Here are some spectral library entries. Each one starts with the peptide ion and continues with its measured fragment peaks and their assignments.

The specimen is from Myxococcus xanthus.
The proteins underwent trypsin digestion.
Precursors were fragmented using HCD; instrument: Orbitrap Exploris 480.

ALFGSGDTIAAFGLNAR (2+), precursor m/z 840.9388
258.109 6
292.131 4 internal-FGS
308.160 7
326.172 17
332.198 4 b3
344.184 11
360.199 7 y3
371.194 7
389.218 4 b4
397.208 13
415.223 8
459.250 12
464.179 10
468.247 7
473.284 4 y4
484.771 7
486.254 4
487.274 4
530.308 20 y5
574.270 6
583.274 10
601.284 17
643.319 4
660.302 6
677.374 23 y6
687.360 5
696.354 5
714.362 4
731.341 10 b8-H2O
740.372 4 y15-NH3++
748.410 29 y7
748.875 4 y15++
749.392 21
758.402 7
802.383 4
805.392 5
810.913 4
819.447 56 y8
832.441 6
832.930 4
917.487 4
932.533 20 y9
933.525 13
951.500 4
968.531 100
973.544 4
974.525 4
1033.579 17 y10
1081.617 15
1123.597 4
1148.599 10 y11
1196.642 21
1205.632 23 y12
1206.619 18
1267.683 19
1292.664 12 y13
1293.650 11
1294.631 5
1338.718 13
1349.685 27 y14
1351.669 8
1399.703 5
1496.763 9 y15
1497.751 10
Probability: 0.99